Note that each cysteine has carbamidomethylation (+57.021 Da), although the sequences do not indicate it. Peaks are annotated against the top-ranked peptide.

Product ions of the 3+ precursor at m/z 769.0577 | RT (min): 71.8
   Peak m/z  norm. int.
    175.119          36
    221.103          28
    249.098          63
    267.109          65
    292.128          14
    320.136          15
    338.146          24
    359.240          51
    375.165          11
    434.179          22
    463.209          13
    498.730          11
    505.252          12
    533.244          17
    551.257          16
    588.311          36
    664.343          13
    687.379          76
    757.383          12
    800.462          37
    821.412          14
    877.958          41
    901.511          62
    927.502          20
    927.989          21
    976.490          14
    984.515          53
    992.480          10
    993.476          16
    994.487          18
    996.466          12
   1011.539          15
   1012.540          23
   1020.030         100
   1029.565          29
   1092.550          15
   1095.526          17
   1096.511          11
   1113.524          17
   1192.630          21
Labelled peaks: 175.119 y1, 359.240 y3, 588.311 y5, 687.379 y6, 800.462 y7, 901.511 y8, 1029.565 y9, 1192.630 y10, 757.383 y13²⁺, 821.412 y14²⁺, 877.958 y15²⁺, 984.515 y17²⁺, 1020.030 y18²⁺, 267.109 b2, 338.146 b3, 551.257 b5, 664.343 b6, 1113.524 b10, 1012.540 y9-NH3, 249.098 b2-H2O, 320.136 b3-H2O, 434.179 b4-H2O, 533.244 b5-H2O, 463.209 b8-H2O²⁺, 498.730 b9-H2O²⁺, 1095.526 b10-H2O, 1096.511 b10-NH3, 292.128 YQ internal
Best hit: EHANVIQEAVYQTIVNDAIR plus a sodium ion in place of a proton (+21.982 Da), site not determined
Assignment confidence: highly likely
From protein: Isocitrate dehydrogenase (NAD(+)) 3 non-catalytic subunit gamma, isoform A (Idh3g, Q8MT18)

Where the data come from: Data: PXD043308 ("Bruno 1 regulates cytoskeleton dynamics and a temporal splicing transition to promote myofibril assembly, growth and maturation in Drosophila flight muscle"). Organism: Drosophila melanogaster. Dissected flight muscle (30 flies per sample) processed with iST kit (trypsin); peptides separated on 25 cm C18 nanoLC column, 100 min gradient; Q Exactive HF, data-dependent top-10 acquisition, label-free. Sample conditions: material: flight muscle. The sample was digested using trypsin. Instrument: Q Exactive HF, HCD.